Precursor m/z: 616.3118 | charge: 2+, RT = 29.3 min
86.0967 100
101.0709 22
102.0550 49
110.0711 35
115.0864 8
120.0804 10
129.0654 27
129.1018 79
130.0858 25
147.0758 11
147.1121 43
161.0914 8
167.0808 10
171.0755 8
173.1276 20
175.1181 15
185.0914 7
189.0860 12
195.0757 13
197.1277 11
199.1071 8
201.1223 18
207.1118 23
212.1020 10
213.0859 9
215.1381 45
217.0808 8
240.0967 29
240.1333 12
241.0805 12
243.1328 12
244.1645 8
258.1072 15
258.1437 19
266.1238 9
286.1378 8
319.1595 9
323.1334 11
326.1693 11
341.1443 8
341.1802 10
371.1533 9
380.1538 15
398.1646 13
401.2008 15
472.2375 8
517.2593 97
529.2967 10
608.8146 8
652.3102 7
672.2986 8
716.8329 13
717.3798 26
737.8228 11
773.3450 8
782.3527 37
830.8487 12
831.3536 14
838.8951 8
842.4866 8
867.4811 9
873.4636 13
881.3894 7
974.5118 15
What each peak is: Q immonium at 101.0709; a1 at 102.0550; y1-H2O at 129.1018; y1-NH3 at 130.0858; y1 at 147.1121; b2-H2O at 240.0967; int. TGV-H2O at 240.1333; b2-NH3 at 241.0805; b2 at 258.1072; int. TGV at 258.1437; y3 at 319.1595; b3-H2O at 341.1443; int. PTGD at 371.1533; b4-H2O at 398.1646; y5 at 517.2593; y7 at 717.3798; y9 at 873.4636; y10 at 974.5118
Putative peptide: EQTGVTVPTGDK
Certainty: almost certain, 99%
PTMs: none | Formula: C51H86N14O21 | Precursor error: -0.1 ppm | Matched intensity: 42% | Bonds covered: 6 of 11 | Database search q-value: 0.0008 | From protein: Spartin a (SPART, A0A671WUU1) | Residues: 313-324 | Organism: Sparus aurata | Observed mass: 1230.609 Da

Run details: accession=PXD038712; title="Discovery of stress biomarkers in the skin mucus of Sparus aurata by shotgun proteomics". Species of origin: Sparus aurata. Experimental condition: material: skin mucus; treatment: hypoxia. Protein cleavage by trypsin. Instrument used: Q Exactive.